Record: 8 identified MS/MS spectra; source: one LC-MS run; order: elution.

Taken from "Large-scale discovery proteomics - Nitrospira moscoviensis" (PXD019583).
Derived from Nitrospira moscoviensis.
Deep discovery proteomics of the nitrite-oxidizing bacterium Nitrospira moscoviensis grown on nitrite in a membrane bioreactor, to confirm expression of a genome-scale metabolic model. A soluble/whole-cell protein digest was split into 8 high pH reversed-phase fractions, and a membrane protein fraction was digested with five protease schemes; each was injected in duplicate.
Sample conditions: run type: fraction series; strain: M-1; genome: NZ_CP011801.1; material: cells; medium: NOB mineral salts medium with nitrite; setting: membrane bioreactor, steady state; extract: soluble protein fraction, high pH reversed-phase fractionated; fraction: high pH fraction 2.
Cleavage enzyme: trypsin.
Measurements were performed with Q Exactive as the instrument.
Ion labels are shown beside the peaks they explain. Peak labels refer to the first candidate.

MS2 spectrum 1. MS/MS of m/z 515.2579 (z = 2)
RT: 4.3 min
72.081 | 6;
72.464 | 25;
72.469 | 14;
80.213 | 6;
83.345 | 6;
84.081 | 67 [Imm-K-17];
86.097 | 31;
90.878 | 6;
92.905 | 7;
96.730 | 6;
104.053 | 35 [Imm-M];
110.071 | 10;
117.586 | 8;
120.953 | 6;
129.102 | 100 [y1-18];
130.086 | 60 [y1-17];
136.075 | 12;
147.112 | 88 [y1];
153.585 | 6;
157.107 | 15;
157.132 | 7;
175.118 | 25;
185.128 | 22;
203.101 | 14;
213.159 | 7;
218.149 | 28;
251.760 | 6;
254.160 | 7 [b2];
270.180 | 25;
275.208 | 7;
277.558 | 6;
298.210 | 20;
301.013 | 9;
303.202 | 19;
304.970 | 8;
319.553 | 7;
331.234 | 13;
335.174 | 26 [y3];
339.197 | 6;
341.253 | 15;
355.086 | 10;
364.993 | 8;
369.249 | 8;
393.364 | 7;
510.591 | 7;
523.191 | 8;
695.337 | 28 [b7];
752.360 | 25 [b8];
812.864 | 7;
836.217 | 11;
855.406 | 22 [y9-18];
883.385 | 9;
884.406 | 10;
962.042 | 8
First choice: RPAPTGDGMK, probability 90%
Elemental formula: C42H72N14O14S

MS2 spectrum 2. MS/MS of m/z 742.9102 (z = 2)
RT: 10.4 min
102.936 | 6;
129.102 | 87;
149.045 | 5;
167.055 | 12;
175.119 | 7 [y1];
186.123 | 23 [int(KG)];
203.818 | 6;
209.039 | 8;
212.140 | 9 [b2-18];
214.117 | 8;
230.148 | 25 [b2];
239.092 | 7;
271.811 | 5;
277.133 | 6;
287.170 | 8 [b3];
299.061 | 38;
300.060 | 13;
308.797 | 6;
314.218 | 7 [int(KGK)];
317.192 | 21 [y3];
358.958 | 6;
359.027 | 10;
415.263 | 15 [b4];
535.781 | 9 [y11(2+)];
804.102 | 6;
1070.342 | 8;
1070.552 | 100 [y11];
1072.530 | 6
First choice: TKGKPAATQAVDAAR, probability 90%
Elemental formula: C62H109N21O21

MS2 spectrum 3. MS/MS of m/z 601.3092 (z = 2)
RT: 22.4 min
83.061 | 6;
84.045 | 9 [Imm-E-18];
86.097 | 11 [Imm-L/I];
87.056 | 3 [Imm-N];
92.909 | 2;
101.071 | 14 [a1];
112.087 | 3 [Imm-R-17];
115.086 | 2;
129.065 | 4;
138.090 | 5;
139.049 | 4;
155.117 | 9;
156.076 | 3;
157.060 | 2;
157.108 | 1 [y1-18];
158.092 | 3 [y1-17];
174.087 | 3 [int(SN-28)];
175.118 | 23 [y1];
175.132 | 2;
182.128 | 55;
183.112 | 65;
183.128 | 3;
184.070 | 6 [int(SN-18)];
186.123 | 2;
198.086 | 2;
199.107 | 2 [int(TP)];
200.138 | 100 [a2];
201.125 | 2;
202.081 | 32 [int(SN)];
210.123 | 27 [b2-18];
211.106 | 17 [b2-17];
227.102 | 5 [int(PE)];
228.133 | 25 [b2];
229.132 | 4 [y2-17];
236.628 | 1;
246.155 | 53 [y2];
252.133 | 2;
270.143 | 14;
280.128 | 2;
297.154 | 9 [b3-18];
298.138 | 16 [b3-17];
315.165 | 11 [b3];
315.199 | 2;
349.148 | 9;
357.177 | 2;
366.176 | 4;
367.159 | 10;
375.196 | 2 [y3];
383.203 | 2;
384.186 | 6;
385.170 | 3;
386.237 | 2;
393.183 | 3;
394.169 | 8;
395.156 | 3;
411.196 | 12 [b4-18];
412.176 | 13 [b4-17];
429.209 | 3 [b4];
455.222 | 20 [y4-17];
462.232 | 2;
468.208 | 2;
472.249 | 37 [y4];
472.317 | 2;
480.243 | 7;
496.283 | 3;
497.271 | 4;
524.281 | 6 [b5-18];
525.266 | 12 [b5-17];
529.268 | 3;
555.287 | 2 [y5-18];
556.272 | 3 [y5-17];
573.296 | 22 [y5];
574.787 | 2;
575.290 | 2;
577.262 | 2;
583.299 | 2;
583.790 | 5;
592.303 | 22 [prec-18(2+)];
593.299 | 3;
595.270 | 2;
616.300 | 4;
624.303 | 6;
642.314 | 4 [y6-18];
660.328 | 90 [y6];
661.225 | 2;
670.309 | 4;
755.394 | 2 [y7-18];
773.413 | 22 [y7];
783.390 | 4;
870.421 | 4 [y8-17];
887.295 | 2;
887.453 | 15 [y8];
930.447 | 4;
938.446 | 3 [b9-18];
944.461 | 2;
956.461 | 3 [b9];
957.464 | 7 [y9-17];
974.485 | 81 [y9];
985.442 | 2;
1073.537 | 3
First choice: QVSNISTPEAR, probability 99%
Elemental formula: C49H84N16O19

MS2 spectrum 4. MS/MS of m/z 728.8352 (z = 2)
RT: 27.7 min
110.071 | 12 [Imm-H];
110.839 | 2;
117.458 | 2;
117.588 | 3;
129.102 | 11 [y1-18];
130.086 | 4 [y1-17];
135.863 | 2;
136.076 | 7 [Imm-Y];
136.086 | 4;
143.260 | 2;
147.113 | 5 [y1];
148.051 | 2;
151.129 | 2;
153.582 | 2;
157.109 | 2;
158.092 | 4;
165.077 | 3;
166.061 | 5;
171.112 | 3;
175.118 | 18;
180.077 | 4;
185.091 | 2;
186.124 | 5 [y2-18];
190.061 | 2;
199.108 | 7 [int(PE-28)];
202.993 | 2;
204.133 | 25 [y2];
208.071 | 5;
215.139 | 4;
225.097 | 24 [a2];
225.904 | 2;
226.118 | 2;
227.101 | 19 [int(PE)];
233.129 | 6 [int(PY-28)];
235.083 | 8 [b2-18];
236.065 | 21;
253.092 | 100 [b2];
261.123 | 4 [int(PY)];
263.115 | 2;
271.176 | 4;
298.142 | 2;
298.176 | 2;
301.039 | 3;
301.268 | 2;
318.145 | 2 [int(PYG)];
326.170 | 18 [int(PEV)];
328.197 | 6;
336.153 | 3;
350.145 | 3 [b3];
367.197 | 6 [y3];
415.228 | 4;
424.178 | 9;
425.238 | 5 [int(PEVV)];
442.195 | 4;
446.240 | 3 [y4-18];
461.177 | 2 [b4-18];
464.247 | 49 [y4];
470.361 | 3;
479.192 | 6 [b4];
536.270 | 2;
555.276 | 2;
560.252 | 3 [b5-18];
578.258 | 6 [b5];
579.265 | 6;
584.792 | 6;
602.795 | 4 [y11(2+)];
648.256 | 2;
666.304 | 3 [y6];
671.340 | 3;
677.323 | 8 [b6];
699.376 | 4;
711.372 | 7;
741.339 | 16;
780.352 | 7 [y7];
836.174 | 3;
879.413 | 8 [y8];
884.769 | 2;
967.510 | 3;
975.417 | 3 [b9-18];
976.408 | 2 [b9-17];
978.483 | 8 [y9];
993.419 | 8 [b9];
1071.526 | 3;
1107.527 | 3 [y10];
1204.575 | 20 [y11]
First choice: DHPEVVNSDPYGK, probability 99%
Elemental formula: C63H93N17O23

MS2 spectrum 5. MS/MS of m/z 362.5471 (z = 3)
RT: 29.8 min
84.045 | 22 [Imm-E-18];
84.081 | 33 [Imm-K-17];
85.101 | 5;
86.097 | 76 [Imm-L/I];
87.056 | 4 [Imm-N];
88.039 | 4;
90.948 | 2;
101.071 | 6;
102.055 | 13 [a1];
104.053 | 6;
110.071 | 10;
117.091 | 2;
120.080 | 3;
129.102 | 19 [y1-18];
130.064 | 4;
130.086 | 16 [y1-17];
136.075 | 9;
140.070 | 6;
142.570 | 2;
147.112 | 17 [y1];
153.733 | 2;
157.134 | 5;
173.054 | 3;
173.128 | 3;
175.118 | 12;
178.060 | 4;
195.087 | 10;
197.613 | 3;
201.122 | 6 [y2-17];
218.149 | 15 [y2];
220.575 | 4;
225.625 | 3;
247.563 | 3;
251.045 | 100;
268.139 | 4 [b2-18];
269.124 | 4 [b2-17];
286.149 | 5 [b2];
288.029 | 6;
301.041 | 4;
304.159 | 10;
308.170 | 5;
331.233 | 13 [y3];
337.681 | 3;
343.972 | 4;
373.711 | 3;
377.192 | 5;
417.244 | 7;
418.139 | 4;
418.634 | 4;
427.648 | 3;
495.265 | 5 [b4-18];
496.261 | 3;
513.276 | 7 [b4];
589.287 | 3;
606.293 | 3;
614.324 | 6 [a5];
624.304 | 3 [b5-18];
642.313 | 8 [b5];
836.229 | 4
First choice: ERLNEILAK, probability 99%
Elemental formula: C47H84N14O15

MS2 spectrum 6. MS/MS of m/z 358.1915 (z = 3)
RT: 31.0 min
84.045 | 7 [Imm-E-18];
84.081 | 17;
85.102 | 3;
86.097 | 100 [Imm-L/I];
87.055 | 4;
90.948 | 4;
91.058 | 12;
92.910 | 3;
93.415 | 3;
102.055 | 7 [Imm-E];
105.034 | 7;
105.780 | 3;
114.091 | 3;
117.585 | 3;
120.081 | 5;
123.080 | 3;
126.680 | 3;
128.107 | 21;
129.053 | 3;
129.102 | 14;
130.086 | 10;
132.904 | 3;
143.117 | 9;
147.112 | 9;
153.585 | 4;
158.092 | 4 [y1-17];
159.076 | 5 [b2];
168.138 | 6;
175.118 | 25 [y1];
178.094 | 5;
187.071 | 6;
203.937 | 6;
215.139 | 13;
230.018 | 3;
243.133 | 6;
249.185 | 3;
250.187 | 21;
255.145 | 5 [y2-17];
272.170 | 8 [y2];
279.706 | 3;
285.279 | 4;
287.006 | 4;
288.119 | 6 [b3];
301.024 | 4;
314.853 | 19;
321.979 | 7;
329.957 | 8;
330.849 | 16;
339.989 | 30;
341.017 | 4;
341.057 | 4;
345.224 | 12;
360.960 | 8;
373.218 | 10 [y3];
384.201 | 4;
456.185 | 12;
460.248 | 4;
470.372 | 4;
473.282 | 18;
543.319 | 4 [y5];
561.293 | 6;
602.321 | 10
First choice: TGEEIGITPR, probability 99%
Elemental formula: C45H77N13O17

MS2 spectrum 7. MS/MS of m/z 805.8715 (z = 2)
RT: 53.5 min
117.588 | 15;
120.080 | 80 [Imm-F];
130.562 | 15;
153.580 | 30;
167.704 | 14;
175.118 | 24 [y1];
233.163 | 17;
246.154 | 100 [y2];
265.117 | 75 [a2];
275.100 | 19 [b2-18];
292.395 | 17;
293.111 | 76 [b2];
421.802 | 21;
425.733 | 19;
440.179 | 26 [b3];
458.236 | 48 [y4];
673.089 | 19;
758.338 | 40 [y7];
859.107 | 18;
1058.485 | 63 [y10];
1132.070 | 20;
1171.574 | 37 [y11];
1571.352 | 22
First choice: EYFISNVNGEPDAR, probability 99%
Elemental formula: C70H103N19O25

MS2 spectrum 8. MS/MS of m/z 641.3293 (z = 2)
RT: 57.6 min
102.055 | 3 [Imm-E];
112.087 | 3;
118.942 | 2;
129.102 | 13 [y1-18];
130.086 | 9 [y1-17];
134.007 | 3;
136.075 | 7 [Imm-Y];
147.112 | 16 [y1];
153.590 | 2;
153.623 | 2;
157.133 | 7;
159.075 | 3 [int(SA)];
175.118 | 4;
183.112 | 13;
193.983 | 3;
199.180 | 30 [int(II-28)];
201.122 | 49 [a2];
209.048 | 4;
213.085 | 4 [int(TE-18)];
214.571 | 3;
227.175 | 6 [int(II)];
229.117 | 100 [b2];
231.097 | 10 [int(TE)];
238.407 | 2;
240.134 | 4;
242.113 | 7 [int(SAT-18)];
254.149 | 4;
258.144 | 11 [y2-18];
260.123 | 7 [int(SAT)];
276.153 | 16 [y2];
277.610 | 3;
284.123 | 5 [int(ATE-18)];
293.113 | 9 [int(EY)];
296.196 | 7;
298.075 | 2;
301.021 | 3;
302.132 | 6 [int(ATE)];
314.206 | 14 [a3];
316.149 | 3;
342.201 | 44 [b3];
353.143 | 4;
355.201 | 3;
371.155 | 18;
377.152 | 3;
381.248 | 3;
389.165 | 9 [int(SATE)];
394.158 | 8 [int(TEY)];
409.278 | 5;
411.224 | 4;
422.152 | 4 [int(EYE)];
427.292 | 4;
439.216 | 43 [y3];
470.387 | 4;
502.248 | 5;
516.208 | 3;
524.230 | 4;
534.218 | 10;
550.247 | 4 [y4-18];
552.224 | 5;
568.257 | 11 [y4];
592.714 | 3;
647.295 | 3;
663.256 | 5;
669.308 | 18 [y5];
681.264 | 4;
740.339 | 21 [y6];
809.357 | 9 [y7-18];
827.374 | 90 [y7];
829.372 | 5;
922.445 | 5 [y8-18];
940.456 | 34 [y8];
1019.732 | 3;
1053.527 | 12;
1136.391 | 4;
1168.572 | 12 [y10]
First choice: IDIISATEYEK, probability 99%
Elemental formula: C57H92N12O21